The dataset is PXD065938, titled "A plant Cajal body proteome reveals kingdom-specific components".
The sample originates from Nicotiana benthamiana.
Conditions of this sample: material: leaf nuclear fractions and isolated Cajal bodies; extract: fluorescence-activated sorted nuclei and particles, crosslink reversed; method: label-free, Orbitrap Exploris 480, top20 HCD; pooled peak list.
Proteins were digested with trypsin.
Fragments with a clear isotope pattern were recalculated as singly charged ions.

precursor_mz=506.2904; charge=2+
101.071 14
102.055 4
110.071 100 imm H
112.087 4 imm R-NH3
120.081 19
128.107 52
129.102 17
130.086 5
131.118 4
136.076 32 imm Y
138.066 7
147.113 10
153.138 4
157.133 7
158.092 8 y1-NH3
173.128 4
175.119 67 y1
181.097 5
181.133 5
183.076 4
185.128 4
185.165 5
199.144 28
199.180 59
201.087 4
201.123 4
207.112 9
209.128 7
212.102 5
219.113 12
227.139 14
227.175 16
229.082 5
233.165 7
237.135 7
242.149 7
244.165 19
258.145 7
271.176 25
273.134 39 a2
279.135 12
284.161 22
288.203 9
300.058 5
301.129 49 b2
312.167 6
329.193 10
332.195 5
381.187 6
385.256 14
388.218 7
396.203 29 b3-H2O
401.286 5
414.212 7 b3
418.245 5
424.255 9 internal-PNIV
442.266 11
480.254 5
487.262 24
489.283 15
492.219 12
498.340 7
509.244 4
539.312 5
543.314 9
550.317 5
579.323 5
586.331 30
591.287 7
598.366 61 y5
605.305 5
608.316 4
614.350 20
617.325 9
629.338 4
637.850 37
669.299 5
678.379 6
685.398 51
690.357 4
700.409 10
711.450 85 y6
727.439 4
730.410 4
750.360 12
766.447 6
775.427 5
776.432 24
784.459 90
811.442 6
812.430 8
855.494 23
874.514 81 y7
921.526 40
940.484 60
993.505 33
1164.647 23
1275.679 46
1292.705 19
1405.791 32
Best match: HYLPNIVR (prob. 95%)
Precursor error: +0.1 ppm | Intensity explained: 32% | Cleavages seen: 4 of 7 | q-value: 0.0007 | Order not fixed by the main ion series: P4-V7